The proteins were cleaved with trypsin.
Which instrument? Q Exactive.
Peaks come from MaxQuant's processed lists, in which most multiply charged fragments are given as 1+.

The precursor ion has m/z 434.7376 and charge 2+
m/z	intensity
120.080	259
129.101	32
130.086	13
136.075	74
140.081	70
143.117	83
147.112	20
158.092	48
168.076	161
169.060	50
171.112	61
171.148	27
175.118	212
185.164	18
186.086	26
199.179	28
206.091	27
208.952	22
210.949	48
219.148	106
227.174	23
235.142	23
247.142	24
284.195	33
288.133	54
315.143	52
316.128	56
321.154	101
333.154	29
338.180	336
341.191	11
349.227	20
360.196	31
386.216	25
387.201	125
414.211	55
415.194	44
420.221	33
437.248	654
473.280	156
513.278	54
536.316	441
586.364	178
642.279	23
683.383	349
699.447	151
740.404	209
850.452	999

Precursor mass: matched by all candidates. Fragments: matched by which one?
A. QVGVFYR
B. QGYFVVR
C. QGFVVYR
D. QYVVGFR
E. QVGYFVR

Choice C (QGFVVYR). Looking at matched b and y ions, we get 3 for A, 4 for B, 8 for C, 2 for D and 2 for E.

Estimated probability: 0.99
Fragment ions: 120.080 (imm F), 136.075 (imm Y), 158.092 (a(2)), 168.076 (b(2)-H2O), 169.060 (b(2)-NH3), 175.118 (y(1)), 186.086 (b(2)), 219.148 (internal-FV-CO), 247.142 (internal-FV), 315.143 (b(3)-H2O), 316.128 (b(3)-NH3), 321.154 (y(2)-NH3), 333.154 (b(3)), 338.180 (y(2)), 414.211 (b(4)-H2O), 415.194 (b(4)-NH3), 420.221 (y(3)-NH3), 437.248 (y(3)), 513.278 (b(5)-H2O), 536.316 (y(4)), 683.383 (y(5)), 740.404 (y(6))